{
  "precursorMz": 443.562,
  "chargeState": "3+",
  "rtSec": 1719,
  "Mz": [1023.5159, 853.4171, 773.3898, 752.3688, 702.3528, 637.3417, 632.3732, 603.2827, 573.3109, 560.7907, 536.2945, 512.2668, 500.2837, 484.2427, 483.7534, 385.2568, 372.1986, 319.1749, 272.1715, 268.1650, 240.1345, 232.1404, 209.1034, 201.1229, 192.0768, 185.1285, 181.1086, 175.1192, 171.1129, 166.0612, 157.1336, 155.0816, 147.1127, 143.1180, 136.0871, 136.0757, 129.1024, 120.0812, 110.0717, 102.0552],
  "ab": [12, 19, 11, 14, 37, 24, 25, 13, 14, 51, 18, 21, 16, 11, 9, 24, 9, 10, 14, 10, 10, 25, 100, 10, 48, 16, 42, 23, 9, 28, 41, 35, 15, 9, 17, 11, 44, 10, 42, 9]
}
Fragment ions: 110.0717: H immonium; 143.1180: int. GL-CO; 155.0816: int. PG; 171.1129: int. GL; 175.1192: y1; 181.1086: a2; 209.1034: b2; 268.1650: int. PGL; 272.1715: y2; 319.1749: y5++; 385.2568: y3; 483.7534: y8++; 484.2427: int. PGLTD; 500.2837: y4; 512.2668: y9++; 560.7907: y10++; 637.3417: y5; 752.3688: y6; 853.4171: y7; 1023.5159: y9
Peptide call: AHPGLTDHDLPR [very high, 99%]
Molecular formula: C57H89N19O18
Calculated mass: 1327.6633 Da
Share of listed intensity explained: 55%
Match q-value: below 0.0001
Protein match: EF-hand domain-containing protein (Esi_0060_0090, D8LQT7)
Protein positions: 191-202
Organism: Ectocarpus siliculosus

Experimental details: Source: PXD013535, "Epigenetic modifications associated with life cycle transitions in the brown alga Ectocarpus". This one is from Ectocarpus siliculosus. Sample conditions: strain: Ec32; material: histones from isolated nuclei; extract: acid-extracted histones, SDS-PAGE gel band, protease digest. The sample was digested using trypsin. The fragmentation method was HCD, and the measurements were made on Q Exactive HF-X.